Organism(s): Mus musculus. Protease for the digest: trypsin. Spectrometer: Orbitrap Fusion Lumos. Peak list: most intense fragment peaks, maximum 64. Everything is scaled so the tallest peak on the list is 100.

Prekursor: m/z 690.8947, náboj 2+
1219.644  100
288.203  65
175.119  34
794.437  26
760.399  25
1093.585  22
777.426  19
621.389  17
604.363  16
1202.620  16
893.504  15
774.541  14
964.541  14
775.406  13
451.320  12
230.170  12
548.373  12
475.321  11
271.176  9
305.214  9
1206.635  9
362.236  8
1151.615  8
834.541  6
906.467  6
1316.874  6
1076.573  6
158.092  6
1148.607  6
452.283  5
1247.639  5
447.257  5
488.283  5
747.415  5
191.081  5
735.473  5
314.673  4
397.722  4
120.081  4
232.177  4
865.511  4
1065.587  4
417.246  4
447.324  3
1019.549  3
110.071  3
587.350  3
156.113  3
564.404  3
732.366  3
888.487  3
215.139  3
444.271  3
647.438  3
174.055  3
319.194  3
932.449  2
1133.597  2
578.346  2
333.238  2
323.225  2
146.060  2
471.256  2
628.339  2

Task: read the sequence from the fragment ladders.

With m/z 690.8947 and charge 2+, the precursor has a neutral mass of 1379.775 Da.

Stepping through the y ions from the C-terminus, beginning from water plus a proton (19.018):
y1 175.119: +156.101 = R
y2 288.203: +113.084 = L/I
y3 417.246: +129.043 = E
y4 488.283: +71.037 = A
y5 587.350: +99.067 = V
y6 777.426: +190.076 = W(+3.99)
y7 906.467: +129.041 = E
y8 1019.549: +113.082 = L/I
Step from the last y ion to MH+: 361.23 = G with the terminal +304.21

b series from the N-terminal end, starting value H+ (1.007):
b1 362.236: +361.229 = G with the terminal +304.21
b2 475.321: +113.085 = L/I
b3 604.363: +129.042 = E
b4 794.437: +190.074 = W(+3.99)
b5 893.504: +99.067 = V
b6 964.541: +71.037 = A
b7 1093.585: +129.044 = E
Going from the last b ion to the whole peptide (MH+ minus water): 269.19 = a gap that could be L/I + R

Match = [TMTpro]-GLEW[Trp->Kynurenin]VAEIR, mass (calc.) = 1379.773 Da. The steps do not tell L from I, so the letters chosen there are not shown by the ladders.

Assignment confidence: probable, 90%
Fragment ions:
* 288.20 = y2
* 175.12 = y1
* 794.44 = b4
* 760.40 = y6-NH3
* 1093.59 = b7
* 777.43 = y6
* 604.36 = b3
* 893.50 = b5
* 964.54 = b6
* 475.32 = b2
* 271.18 = y2-NH3
* 305.21 = intact tag
* 362.24 = b1
* 906.47 = y7
* 158.09 = y1-NH3
* 488.28 = y4
* 865.51 = a5
* 1065.59 = a7
* 417.25 = y3
* 447.32 = a2
* 1019.55 = y8
* 587.35 = y5
* 471.26 = y4-NH3